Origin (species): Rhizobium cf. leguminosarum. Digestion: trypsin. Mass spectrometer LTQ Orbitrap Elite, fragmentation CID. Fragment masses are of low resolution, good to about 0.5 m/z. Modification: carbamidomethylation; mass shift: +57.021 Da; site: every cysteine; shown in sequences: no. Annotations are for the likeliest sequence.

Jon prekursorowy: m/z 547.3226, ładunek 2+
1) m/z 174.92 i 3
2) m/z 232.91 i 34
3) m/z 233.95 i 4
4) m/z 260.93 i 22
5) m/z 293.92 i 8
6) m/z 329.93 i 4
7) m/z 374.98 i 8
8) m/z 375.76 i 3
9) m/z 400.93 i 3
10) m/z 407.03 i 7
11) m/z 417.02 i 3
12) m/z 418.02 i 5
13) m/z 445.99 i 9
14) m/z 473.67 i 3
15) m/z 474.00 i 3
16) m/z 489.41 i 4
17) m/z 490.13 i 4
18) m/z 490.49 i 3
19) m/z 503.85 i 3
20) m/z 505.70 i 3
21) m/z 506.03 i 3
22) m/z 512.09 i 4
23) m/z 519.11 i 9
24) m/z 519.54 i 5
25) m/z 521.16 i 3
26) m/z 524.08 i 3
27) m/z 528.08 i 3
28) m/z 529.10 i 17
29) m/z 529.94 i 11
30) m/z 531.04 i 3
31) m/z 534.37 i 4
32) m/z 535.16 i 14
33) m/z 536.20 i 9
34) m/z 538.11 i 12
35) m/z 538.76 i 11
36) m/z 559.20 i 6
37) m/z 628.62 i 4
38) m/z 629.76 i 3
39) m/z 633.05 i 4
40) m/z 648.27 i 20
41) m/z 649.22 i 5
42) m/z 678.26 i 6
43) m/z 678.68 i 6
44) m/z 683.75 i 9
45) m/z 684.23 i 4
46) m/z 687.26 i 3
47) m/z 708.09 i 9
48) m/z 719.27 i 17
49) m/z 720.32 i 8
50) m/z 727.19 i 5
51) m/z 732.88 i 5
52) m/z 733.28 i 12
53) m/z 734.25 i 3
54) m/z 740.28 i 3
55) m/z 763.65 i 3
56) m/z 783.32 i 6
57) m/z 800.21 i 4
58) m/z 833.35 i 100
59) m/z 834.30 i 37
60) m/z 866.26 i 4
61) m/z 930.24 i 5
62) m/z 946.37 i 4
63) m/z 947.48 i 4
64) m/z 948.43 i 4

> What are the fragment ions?
293.92 y2 +FK | 407.03 y3 +I | 535.16 y4 +Q | 648.27 y5 +L | 719.27 y6 +A | 833.35 y7 +N | 417.02 y7++ | 946.37 y8 +L | 260.93 b2 +FL | 374.98 b3 +N | 445.99 b4 +A | 559.20 b5 +L | 687.26 b6 +Q | 800.21 b7 +I | 947.48 b8 +F | 783.32 b7-NH3 | 930.24 b8-NH3 | 232.91 a2 | 418.02 a4 | 538.11 prec-H2O++ | 649.22 y5 isotope | 720.32 y6 isotope | 834.30 y7 isotope

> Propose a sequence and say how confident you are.
FLNALQIFK [high]